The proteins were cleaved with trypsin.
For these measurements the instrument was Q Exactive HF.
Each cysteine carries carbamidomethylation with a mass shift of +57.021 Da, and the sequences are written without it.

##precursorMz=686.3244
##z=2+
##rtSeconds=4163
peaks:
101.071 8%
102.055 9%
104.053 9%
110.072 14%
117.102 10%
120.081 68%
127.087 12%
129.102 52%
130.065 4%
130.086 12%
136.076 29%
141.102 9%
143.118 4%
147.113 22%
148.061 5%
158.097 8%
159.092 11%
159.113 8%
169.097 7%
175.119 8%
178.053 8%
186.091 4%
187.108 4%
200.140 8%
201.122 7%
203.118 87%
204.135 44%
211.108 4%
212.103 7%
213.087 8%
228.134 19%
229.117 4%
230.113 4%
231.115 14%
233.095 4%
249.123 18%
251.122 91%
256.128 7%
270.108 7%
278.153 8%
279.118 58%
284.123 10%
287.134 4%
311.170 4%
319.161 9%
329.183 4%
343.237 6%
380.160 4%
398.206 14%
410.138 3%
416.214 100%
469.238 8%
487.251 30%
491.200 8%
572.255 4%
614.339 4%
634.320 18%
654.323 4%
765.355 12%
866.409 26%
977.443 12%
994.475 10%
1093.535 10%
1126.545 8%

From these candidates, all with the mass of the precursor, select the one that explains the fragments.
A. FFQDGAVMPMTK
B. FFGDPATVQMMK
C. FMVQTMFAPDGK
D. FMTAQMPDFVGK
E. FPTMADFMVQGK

Option C, FMVQTMFAPDGK. Ion types: b and y; matched: 2 for A, 2 for B, 11 for C, 5 for D and 2 for E.

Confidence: confident, 99%
Fragment matches: 101.071: imm. Q | 104.053: imm. M | 120.081: imm. F | 129.102: y1-18 | 130.086: y1-17 | 141.102: int(AP-28) | 147.113: y1 | 169.097: int(AP) | 187.108: y2-17 | 200.140: int(VQ-28) | 204.135: y2 | 212.103: int(QT-18) | 213.087: int(PD) | 228.134: int(VQ) | 230.113: int(QT) | 231.115: int(MV) | 233.095: int(TM) | 251.122: a2 | 270.108: int(PDG) | 279.118: b2 | 284.123: int(APD) | 311.170: int(VQT-18) | 319.161: y3 | 329.183: int(VQT) | 398.206: y4-18 | 416.214: y4 | 469.238: y5-18 | 487.251: y5 | 634.320: y6 | 765.355: y7 | 866.409: y8 | 977.443: y9-17 | 994.475: y9 | 1093.535: y10